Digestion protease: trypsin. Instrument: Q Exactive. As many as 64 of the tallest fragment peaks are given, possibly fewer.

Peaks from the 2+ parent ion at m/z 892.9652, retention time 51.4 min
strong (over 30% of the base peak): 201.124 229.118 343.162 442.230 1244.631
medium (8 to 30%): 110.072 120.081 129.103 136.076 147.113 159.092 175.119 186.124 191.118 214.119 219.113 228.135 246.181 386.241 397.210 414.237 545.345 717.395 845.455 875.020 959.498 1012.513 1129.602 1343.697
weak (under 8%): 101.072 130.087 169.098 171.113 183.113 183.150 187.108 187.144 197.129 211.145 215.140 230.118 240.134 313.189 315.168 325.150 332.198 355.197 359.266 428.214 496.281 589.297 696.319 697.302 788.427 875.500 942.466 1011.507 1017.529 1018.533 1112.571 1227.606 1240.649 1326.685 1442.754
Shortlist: {"DLNVVDGINGAGDWLVK": "very strong, 99%"}
Mods: none
Calculated monoisotopic mass: 1783.9105 Da
Intensity explained: 70%
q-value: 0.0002
Precursor neutral mass: 1783.916 Da
Order not shown by the fragments: D1-L2, G7-I8, G12-D13
Ion assignments: {"147.113": "y1 +K", "246.181": "y2 +V", "359.266": "y3 +L", "545.345": "y4 +W", "717.395": "y6 +GD", "788.427": "y7 +A", "845.455": "y8 +G", "959.498": "y9 +N", "1129.602": "y11 +GI", "1244.631": "y12 +D", "1343.697": "y13 +V", "1442.754": "y14 +V", "229.118": "b2 +DL", "343.162": "b3 +N", "442.230": "b4 +V", "129.103": "y1-18", "130.087": "y1-17", "942.466": "y9-17", "1112.571": "y11-17", "1227.606": "y12-17", "325.150": "b3-18", "696.319": "b7-17", "201.124": "a2", "315.168": "a3", "414.237": "a4", "171.113": "internal GI", "186.124": "internal NV-28", "214.119": "internal NV", "228.135": "internal LN", "313.189": "internal NVV", "428.214": "internal NVVD", "159.092": "imm. W"}